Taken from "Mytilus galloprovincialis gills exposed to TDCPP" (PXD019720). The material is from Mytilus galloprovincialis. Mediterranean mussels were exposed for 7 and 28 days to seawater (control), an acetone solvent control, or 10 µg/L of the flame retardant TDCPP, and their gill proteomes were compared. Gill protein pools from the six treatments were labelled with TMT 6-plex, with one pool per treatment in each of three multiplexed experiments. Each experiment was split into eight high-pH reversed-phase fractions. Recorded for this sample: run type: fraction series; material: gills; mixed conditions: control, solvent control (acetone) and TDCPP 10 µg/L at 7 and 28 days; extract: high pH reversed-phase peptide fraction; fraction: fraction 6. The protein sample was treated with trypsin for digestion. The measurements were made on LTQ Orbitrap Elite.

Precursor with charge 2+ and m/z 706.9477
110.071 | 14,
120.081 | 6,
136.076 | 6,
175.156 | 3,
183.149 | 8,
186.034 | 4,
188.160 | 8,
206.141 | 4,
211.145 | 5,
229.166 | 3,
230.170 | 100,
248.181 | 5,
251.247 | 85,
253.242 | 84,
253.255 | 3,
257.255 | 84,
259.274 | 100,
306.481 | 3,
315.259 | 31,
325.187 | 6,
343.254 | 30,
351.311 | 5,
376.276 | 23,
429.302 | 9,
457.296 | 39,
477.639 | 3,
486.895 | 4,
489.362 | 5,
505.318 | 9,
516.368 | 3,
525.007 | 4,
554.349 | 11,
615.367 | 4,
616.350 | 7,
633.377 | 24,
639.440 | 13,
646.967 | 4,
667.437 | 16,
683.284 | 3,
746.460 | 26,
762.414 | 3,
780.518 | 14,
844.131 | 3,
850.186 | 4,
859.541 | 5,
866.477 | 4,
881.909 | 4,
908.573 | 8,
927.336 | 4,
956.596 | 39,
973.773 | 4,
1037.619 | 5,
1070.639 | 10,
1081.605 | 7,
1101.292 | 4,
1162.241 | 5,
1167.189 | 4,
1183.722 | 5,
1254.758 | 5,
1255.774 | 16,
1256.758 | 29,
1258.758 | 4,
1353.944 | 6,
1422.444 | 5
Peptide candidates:
  [+229.1629]-LNPIIQEK[+229.1629] (very high)
Mods: a TMT 6/10/11-plex tag on the N-terminus and a TMT 6/10/11-plex tag on K8; Chemical formula: C59[13C]8H115N13[15N]2O17; Monoisotopic mass: 1411.8804 Da; Precursor error: +0.3 ppm; Matched intensity: 43%; Cleavages seen: 7 of 7; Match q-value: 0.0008; Stretches of unproven order: none
Peaks accounted for: 230.170 intact tag, 315.259 a1, 325.187 NPI internal, 343.254 b1, 376.276 y1, 429.302 a2, 457.296 b2, 505.318 y2, 554.349 b3, 615.367 y3-H2O, 616.350 y3-NH3, 633.377 y3, 639.440 a4, 667.437 b4, 746.460 y4, 780.518 b5, 859.541 y5, 908.573 b6, 956.596 y6, 1037.619 b7, 1070.639 y7